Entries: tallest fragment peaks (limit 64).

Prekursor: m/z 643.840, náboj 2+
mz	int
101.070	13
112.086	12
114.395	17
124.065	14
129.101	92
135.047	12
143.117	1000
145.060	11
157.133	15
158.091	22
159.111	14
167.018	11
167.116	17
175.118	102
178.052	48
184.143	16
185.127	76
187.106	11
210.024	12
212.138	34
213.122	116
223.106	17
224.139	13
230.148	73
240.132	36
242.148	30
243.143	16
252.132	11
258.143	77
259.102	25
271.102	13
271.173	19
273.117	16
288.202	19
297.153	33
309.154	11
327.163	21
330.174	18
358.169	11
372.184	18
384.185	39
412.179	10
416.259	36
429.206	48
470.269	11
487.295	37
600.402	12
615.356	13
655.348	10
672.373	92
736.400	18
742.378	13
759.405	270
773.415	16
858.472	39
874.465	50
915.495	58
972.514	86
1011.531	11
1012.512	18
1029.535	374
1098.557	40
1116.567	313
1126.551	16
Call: (cam)-ISGGGVSGQAGALR
Match probability: 0.75
Alternatives: another sequence or form, 0.25
Fragment annotation: 143.117 [a1], 1029.535 [y12], 1116.567 [y13], 759.405 [y8], 175.118 [y1], 672.373 [y7], 972.514 [y11], 258.143 [b2], 185.127 [AL internal], 230.148 [a2], 915.495 [y10], 429.206 [b5], 1098.557 [y13-H2O], 858.472 [y9], 487.295 [y5], 416.259 [y4], 240.132 [b2-H2O], 297.153 [b3-H2O], 242.148 [GAL internal], 259.102 [SGGG internal], 158.091 [y1-NH3], 271.173 [y2-NH3], 288.202 [y2], 1012.512 [y12-NH3], 372.184 [b4], 273.117 [SGQ internal], 157.133 [AL-CO internal], 159.111 [VS-CO internal], 742.378 [y8-NH3], 101.070 [immonium Q], 615.356 [y6], 112.086 [immonium R-NH3], 187.106 [VS internal], 1011.531 [y12-H2O], 470.269 [y5-NH3], 145.060 [SG internal], 655.348 [y7-NH3]

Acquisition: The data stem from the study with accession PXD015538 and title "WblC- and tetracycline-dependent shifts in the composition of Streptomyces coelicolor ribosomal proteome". The sample is from Streptomyces coelicolor A3(2). Peptides were produced with trypsin as the protease. Spectra were recorded on Q Exactive using HCD fragmentation.